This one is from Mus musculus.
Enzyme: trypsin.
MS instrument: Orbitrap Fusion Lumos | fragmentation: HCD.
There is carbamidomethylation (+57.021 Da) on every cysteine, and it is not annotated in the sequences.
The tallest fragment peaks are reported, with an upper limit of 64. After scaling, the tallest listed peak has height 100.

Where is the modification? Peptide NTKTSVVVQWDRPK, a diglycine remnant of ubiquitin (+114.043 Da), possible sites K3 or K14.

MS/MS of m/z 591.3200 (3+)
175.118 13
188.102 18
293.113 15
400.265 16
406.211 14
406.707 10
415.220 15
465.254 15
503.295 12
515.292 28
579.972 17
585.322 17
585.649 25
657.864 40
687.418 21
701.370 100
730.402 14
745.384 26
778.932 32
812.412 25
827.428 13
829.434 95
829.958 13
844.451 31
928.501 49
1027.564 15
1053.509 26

K3 is the modified position, so the peptide reads NTK[GG]TSVVVQWDRPK. Take y5 at 701.370, y6 at 829.434 and y7 at 928.501: this evidence fits K3 and not K14.

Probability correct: 0.99
What each peak is: y3 at 400.265 | y4 at 515.292 | y5 at 701.370 | y6 at 829.434 | y6^2 at 415.220 | y7 at 928.501 | y8 at 1027.564 | y11^2 at 657.864 | y12^2 at 778.932 | b6 at 745.384 | b7 at 844.451 | y6-17 at 812.412 | y6-18^2 at 406.211 | y6-17^2 at 406.707 | b7-17 at 827.428 | a2 at 188.102 | parent-18^3 at 585.322 | parent-17^3 at 585.649